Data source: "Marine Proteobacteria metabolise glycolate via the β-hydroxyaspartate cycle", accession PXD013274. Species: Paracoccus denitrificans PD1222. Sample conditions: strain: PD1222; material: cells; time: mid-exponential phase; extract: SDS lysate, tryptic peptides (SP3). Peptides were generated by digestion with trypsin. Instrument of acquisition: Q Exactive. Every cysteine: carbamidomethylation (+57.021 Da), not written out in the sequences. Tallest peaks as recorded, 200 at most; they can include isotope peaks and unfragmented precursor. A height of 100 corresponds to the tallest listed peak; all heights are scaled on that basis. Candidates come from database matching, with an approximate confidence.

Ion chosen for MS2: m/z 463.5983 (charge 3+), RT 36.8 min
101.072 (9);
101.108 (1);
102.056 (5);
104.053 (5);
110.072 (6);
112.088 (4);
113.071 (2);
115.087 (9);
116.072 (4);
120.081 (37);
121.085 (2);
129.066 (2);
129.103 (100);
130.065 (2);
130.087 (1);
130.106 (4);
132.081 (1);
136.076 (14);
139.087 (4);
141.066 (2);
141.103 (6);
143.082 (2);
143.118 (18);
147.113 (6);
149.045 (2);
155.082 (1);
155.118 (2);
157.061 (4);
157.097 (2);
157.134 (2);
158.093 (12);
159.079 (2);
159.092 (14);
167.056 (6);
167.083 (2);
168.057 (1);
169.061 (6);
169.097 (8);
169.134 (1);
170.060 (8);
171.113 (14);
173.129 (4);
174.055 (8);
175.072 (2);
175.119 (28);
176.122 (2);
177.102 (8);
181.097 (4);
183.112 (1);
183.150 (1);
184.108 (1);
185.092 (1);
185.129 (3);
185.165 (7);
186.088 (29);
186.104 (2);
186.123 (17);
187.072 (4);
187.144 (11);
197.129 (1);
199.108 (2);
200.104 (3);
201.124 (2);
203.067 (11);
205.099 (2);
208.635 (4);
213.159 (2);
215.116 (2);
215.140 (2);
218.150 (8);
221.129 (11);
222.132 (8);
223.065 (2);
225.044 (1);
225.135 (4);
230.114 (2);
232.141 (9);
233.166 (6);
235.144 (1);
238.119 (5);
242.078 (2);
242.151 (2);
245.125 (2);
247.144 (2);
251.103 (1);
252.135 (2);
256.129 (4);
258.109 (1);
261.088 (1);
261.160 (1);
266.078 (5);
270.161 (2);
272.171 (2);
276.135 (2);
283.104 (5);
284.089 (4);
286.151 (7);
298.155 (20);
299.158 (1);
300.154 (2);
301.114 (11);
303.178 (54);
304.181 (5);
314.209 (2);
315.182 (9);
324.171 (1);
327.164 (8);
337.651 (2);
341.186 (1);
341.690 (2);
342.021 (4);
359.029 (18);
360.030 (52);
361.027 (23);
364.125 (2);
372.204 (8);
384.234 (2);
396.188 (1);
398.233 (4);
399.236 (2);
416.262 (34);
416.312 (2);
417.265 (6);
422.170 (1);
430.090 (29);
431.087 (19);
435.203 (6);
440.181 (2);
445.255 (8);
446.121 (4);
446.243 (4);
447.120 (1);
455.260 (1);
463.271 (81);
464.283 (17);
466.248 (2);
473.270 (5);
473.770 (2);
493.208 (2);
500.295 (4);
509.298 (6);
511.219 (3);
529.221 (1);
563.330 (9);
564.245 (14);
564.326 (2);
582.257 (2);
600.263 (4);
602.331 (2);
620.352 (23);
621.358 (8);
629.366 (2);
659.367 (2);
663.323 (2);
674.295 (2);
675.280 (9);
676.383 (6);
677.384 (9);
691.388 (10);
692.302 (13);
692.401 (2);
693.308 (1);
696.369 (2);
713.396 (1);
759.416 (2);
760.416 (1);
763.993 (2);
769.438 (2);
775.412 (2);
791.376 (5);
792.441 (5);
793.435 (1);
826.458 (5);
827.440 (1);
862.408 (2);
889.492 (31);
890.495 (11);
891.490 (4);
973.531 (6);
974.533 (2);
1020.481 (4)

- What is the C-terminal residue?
  R = arginine.

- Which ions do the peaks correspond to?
  101.108,imm(K)
112.088,imm(R-NH3)
120.081,imm(F)
121.085,imm(F) 13C
158.093,y1-NH3
159.092,imm(W)
169.097,b2-NH3
175.119,y1
176.122,y1 13C
186.123,b2
208.635,y4²⁺
215.116,y2-NH3
230.114,int TAG
232.141,y2
242.151,int IAG
276.135,int AGF
286.151,y3-NH3
303.178,y3
304.181,y3 13C
327.164,int PTAG
341.186,b6-NH3²⁺
372.204,b3
416.262,y4
417.265,y4 13C
445.255,y9²⁺
500.295,b4
509.298,y10²⁺
563.330,y5
602.331,y11²⁺
620.352,y6
621.358,y6 13C
691.388,y7
769.438,b7
775.412,y8-NH3
792.441,y8
826.458,b8
889.492,y9
890.495,y9 13C
973.531,b9
974.533,b9 13C

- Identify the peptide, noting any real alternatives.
  * GKWKPTAGFIAGR (99%)
Probable second peptide in the scan: SDAPSAAVQEMER [z=3] - b2 203.067, y3 435.203, y4 564.245, b7 600.263, y5 692.302, y6 791.376, y7 862.408, y9 1020.481